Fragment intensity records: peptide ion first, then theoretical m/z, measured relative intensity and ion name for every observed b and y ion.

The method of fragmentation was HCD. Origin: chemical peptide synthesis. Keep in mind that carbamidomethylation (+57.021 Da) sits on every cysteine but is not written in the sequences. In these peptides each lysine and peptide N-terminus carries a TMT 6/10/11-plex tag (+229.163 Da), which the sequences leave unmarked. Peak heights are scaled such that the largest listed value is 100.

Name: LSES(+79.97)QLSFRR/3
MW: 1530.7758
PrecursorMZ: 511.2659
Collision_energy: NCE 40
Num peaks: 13
166.114 4 y2^2
175.119 100 y1
239.648 7 y3^2
283.164 17 y4^2
331.220 12 y2
339.706 11 y5^2
343.254 44 b1
403.735 13 y6^2
430.286 58 b2
478.288 30 y3
559.329 29 b3
565.320 27 y4
678.405 9 y5

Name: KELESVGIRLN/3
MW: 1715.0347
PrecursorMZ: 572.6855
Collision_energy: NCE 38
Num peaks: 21
133.061 9 y1
246.145 5 y2
294.218 12 b1^2
358.739 57 b2^2
402.246 2 y3
415.281 23 b3^2
479.802 42 b4^2
515.330 5 y4
523.318 44 b5^2
572.352 77 y5
572.853 42 b6^2
587.428 3 b1
601.363 100 b7^2
657.905 28 b8^2
671.420 6 y6
735.956 12 b9^2
758.452 21 y7
887.495 12 y8
1000.579 8 y9
1129.621 6 y10
1201.719 2 b7

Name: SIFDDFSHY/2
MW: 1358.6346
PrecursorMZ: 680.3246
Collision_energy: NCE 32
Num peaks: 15
317.202 6 b1
319.140 44 y2
406.172 12 y3
430.286 9 b2
553.241 8 y4
577.355 7 b3
589.788 16 b8^2
668.267 7 y5
692.382 28 b4
783.294 1 y6
807.409 91 b5
930.363 2 y7
954.477 46 b6
1041.509 100 b7
1043.447 2 y8

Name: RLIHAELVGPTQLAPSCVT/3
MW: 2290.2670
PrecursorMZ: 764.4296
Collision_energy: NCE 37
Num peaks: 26
110.071 7 H immonium
120.066 6 y1
219.134 9 y2
375.253 5 b4^2
379.165 10 y3
386.271 6 b1
410.771 7 b5^2
475.293 53 b6^2
499.355 2 b2
531.835 46 b7^2
563.249 30 y5
581.369 63 b8^2
609.880 57 b9^2
612.439 10 b3
634.286 6 y6
658.406 7 b10^2
708.930 39 b11^2
749.498 9 b4
772.959 100 b12^2
820.535 6 b5
829.501 38 b13^2
865.020 22 b14^2
949.578 12 b6
1062.662 11 b7
1161.731 19 b8
1218.752 11 b9

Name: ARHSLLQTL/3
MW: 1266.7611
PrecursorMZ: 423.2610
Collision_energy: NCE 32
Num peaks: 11
132.102 23 y1
233.150 17 y2
297.687 2 b3^2
341.203 13 b4^2
397.745 70 b5^2
454.287 96 b6^2
457.308 2 b2
518.317 100 b7^2
568.841 9 b8^2
794.483 3 b5
907.568 4 b6

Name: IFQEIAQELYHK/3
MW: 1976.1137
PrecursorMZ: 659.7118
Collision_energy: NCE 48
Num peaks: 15
257.171 38 y2^2
338.703 3 y3^2
343.254 55 b1
376.276 92 y1
490.323 49 b2
513.335 53 y2
618.381 53 b3
676.398 16 y3
747.424 100 b4
789.482 4 y4
860.508 21 b5
918.525 2 y5
931.545 14 b6
1059.604 4 b7
1188.646 2 b8

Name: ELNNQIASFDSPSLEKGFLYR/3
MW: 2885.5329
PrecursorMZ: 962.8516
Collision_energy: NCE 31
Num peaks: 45
175.119 10 y1
338.182 2 y2
359.213 20 b1
451.266 2 y3
472.297 8 b2
506.811 13 y6^2
571.332 2 y7^2
586.340 8 b3
598.335 1 y4
627.874 2 y8^2
655.356 5 y5
671.390 1 y9^2
700.383 8 b4
719.916 14 y10^2
763.432 100 y11^2
820.946 5 y12^2
828.441 23 b5
894.480 4 y13^2
937.996 8 y14^2
941.525 17 b6
973.515 11 y15^2
1012.562 13 b7
1030.057 7 y16^2
1094.086 3 y17^2
1099.594 6 b8
1116.599 4 b16^2
1141.657 3 y7
1145.110 1 b17^2
1151.107 3 y18^2
1208.129 6 y19^2
1218.644 3 b18^2
1246.663 2 b9
1254.741 2 y8
1264.671 8 y20^2
1275.186 3 b19^2
1341.773 2 y9
1356.718 10 b20^2
1361.690 34 b10
1438.826 8 y10
1448.722 4 b11
1525.858 7 y11
1640.885 3 y12
1787.953 1 y13
1874.985 3 y14
1946.022 2 y15

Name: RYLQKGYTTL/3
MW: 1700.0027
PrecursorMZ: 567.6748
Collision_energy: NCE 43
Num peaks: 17
132.102 85 y1
193.639 55 b1^2
233.150 100 y2
275.171 15 b2^2
331.713 12 b3^2
334.197 5 y3
386.271 53 b1
456.274 8 y6^2
549.335 15 b2
574.371 17 b5^2
602.882 65 b6^2
658.377 7 y9^2
662.419 98 b3
684.414 45 b7^2
734.937 7 b8^2
790.477 53 b4
911.540 7 y6

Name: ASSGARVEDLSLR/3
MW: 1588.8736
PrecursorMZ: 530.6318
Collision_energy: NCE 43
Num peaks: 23
175.119 81 y1
288.203 7 y2
301.207 11 b1
375.235 12 y3
380.219 15 b6^2
388.239 10 b2
429.753 2 b7^2
475.271 12 b3
488.319 70 y4
494.283 15 y8^2
529.801 1 y9^2
532.293 38 b4
551.788 100 b9^2
558.312 2 y10^2
601.828 2 y11^2
603.346 32 y5
608.330 13 b10^2
645.344 6 y12^2
651.846 18 b11^2
708.388 5 b12^2
732.389 19 y6
831.457 17 y7
1102.569 1 b9

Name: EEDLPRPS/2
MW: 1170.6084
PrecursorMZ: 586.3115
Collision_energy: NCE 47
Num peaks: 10
203.103 38 y2
359.213 19 b1
456.257 15 y4
485.264 3 b6^2
488.255 16 b2
569.341 37 y5
603.282 100 b3
684.367 3 y6
716.366 16 b4
813.410 7 y7